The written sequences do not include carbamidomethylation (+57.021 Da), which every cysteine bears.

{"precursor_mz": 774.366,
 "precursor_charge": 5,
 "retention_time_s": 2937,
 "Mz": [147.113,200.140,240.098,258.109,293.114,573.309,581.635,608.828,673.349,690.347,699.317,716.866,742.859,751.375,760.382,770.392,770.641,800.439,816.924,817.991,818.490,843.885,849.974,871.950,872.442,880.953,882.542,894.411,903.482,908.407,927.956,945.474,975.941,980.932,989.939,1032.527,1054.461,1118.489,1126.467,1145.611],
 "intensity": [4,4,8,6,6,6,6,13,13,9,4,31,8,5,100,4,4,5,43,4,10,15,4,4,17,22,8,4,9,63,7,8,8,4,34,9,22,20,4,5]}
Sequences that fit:
#1 AKVDEFPLCGHMVSDEYEQLSSEALEAARICANK - fairly confident, 90%
PTMs: only the fixed ones; Elemental formula: C164H259N45O57S3; Theoretical neutral mass: 3866.7914 Da; Backbone bonds with an ion: 16 of 33
Explained peaks:
m/z 760.38: y14^2+
m/z 908.41: b16^2+
m/z 816.92: y15^2+
m/z 989.94: b17^2+
m/z 716.87: y13^2+
m/z 1054.46: b18^2+
m/z 880.95: y16^2+
m/z 1118.49: b19^2+
m/z 872.44: y16-NH3^2+
m/z 843.89: b15^2+
m/z 673.35: y12^2+
m/z 608.83: y11^2+
m/z 690.35: b6
m/z 1032.53: y9
m/z 903.48: y8
m/z 742.86: b13^2+
m/z 945.47: y17^2+
m/z 240.10: int EQ-H2O
m/z 573.31: y10^2+
m/z 258.11: int EQ
m/z 293.11: int EY
m/z 1145.61: y10
m/z 751.38: y14-H2O^2+
m/z 871.95: y16-H2O^2+
m/z 147.11: y1
m/z 980.93: b17-H2O^2+
m/z 200.14: b2

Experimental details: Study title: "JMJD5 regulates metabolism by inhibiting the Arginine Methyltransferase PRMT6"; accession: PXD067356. The study covers Homo sapiens and Mus musculus. Recorded for this sample: genotype: JMJD5 catalytically dead mutant. Proteins were digested with trypsin. Acquired on Orbitrap Fusion Lumos with HCD.